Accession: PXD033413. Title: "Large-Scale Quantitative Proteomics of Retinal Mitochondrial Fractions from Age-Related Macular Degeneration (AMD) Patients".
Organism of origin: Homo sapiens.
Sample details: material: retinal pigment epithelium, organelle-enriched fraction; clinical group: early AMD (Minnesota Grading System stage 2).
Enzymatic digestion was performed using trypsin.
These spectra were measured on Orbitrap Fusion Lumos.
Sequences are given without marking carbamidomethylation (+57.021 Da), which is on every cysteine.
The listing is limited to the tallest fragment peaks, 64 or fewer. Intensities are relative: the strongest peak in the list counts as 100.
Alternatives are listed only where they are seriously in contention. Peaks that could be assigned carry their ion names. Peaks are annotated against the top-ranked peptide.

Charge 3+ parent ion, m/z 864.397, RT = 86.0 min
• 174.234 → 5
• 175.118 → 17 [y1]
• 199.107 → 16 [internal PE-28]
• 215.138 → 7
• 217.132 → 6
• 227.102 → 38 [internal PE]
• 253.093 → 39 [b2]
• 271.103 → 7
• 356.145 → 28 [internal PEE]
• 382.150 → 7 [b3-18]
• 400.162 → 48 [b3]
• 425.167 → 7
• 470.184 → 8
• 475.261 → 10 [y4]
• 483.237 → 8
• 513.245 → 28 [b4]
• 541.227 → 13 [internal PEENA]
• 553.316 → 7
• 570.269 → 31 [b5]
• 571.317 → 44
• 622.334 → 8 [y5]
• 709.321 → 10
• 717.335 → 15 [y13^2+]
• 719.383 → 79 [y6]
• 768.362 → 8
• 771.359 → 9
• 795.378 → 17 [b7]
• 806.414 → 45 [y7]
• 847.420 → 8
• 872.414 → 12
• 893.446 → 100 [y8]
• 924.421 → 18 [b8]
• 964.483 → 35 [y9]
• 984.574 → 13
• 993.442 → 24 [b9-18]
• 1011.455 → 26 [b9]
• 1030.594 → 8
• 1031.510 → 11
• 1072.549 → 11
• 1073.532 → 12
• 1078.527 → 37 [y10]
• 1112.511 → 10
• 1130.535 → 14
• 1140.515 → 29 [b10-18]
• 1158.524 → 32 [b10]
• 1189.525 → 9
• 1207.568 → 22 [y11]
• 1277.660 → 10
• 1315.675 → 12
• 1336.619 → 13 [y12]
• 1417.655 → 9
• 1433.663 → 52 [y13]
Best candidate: DHFLGPQESFPEENASSPFTQAR
Est. probability: 99%
Next best: nothing close
Modifications: none; Calculated monoisotopic mass: 2590.1724 Da; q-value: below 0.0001; Protein: Protein unc-13 homolog B (UNC13B, O14795); Position in protein: 351-373; Precursor neutral mass: 2590.169 Da; Stretches of unproven order: D1-H2, P6-Q7, T20-A22